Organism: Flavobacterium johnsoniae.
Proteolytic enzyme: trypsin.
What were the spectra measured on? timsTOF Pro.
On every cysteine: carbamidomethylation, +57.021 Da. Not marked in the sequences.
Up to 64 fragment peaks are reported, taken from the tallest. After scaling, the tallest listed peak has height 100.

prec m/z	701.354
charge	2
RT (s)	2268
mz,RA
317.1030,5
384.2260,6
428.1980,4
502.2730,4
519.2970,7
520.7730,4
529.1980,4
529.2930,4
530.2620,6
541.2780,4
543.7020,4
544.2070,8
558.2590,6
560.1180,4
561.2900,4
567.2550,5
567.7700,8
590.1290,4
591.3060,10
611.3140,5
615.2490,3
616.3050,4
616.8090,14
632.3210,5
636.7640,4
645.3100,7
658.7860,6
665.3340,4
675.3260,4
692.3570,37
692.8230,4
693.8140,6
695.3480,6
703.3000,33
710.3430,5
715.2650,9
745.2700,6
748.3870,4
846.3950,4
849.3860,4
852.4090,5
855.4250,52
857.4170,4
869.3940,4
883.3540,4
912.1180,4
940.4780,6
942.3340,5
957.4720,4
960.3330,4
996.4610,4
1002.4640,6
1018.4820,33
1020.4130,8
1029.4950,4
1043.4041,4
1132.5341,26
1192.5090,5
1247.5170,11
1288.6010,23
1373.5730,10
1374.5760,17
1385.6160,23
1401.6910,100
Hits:
1. LGVNYYTSNDKK (confident, 99%)
Modifications: none | Theoretical neutral mass: 1400.6936 Da | Share of listed intensity explained: 49% | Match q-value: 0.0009 | From protein: Outer membrane protein beta-barrel domain-containing protein (BKM63_07515, A0A1J7CAI1) | Location: 95-106 | Specificity: one end was not made by the enzyme | Residues the ladder does not order: S8-K12
Fragment assignments: y5 (591.3060), y6 (692.3570), y7 (855.4250), y8 (1018.4820), y9 (1132.5341), y10(2+) (616.3050), y11 (1288.6010), b4 (384.2260), b6 (710.3430), y6-NH3 (675.3260), y9-NH3(2+) (558.2590), b5-NH3 (530.2620), prec (1401.6910)